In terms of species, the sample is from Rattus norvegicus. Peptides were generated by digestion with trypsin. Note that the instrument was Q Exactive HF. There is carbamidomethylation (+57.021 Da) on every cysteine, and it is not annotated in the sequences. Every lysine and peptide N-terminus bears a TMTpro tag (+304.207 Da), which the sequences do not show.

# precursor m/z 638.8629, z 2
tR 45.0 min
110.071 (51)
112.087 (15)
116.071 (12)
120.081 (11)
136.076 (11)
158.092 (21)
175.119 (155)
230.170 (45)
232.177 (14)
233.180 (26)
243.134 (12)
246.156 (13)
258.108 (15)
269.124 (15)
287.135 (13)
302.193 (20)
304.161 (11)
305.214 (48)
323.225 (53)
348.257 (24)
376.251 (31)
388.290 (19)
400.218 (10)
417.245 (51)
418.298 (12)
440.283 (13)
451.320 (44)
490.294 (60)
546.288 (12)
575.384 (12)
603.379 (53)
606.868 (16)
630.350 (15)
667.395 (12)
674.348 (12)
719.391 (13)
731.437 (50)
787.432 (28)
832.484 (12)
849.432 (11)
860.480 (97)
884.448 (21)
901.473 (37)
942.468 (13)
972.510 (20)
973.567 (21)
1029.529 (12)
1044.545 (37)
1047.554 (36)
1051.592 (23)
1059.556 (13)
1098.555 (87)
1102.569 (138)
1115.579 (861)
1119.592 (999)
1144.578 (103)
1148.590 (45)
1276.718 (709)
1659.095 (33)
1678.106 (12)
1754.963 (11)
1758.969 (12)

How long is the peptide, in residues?
Peptide length = 8 residues.

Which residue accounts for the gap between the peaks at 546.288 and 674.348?
The residue matching the gap of 128.060 is glutamine (Q), residue mass 128.059.

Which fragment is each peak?
R-NH3 immonium 112.087 | y1-NH3+ 158.092 | y1+ 175.119 | y2-NH3+ 287.135 | y2+ 304.161 | tag ion 305.214 | a1+ 348.257 | b1+ 376.251 | y3-NH3+ 400.218 | y3+ 417.245 | b2+ 490.294 | y4+ 546.288 | a3+ 575.384 | b3+ 603.379 | precursor-NH3++ 630.350 | y5+ 674.348 | b4+ 731.437 | y6+ 787.432 | a5+ 832.484 | b5+ 860.480 | y7-NH3+ 884.448 | y7+ 901.473 | b6+ 973.567 | precursor+ 1276.718

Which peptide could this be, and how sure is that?
ANLQELER
Confidence: 99%
Also possible: none found

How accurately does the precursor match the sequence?
From the calculated m/z, 638.8627, an error of +0.4 ppm follows.

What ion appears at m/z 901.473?
m/z 901.473, ion y7+, the last 7 residues (NLQELER), charge 1+.

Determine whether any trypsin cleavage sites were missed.
The peptide contains none.

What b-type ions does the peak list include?
b1, b2, b3, b4, b5 and b6.